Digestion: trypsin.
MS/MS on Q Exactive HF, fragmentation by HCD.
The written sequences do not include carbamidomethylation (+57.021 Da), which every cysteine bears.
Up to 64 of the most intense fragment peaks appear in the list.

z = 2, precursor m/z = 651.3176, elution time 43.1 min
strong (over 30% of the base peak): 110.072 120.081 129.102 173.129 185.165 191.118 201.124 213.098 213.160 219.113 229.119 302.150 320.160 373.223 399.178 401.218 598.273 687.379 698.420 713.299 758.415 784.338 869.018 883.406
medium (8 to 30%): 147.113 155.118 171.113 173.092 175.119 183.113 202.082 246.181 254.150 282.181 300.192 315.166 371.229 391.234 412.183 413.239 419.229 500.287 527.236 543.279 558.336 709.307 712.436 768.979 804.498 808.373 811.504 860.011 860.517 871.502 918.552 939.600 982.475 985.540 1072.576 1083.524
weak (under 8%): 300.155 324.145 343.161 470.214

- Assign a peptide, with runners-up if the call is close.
  FATVVADAGAWHG, probability 99%

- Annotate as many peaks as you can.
  imm H at 110.07; imm F at 120.08; VA internal at 171.11; AT internal at 173.09; TV-28 internal at 173.13; TV-18 internal at 183.11; a2 at 191.12; TV internal at 201.12; y2 at 213.10; b2 at 219.11; TVV-18 internal at 282.18; TVV internal at 300.19; b3-18 at 302.15; b3 at 320.16; WH internal at 324.15; ATVV internal at 371.23; a4 at 391.23; y3 at 399.18; b4-18 at 401.22; b4 at 419.23; y4 at 470.21; b5-18 at 500.29; y5 at 527.24; y6 at 598.27; y7 at 713.30; y8 at 784.34; y9 at 883.41; y10 at 982.48; y11 at 1083.52
Another precursor seems to contribute: IVEAIKDQLKLPNLQVK (3+), giving y1 at 147.11; b2 at 213.16; y2 at 246.18; b4 at 413.24; y6 at 698.42; y7 at 811.50; y8 at 939.60